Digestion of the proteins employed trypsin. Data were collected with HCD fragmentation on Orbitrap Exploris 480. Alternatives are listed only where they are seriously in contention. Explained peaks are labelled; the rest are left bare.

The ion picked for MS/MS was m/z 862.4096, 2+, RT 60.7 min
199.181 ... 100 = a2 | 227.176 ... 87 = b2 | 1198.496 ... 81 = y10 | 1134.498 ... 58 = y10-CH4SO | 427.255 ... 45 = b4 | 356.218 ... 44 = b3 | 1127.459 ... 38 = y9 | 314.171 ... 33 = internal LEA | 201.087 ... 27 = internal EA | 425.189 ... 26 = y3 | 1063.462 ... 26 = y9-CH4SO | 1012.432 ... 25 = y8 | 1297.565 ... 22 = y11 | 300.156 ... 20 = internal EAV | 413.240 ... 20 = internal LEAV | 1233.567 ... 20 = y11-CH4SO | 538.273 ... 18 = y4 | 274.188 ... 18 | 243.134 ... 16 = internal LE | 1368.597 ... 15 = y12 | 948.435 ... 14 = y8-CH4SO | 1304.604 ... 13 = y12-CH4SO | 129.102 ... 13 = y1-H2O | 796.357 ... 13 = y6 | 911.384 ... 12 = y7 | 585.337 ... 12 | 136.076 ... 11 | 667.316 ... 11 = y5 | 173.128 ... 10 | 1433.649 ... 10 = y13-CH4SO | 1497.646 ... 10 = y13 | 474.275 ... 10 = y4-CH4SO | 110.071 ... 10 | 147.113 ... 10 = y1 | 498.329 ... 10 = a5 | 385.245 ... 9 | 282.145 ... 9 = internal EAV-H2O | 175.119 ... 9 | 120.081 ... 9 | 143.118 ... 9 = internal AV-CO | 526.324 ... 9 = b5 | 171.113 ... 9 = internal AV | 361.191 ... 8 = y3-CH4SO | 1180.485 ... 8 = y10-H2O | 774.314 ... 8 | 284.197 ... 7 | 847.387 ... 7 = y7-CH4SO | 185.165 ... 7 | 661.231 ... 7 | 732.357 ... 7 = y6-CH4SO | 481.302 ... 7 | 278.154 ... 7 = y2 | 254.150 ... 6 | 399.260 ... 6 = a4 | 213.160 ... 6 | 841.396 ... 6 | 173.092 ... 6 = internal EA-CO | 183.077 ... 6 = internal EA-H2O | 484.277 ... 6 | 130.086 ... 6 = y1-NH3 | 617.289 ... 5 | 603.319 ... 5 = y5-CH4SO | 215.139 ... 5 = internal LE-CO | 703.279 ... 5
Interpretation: LLEAVADTDEELM(ox)MK (90%); or LLEAVADTDEELMM(ox)K (5%)
Elemental formula: C72H122N16O28S2
Error: -0.5 ppm
Explained intensity: 86%
Cleavages seen: 13 of 14
Measured neutral mass: 1722.805 Da
Order not fixed by the main ion series: none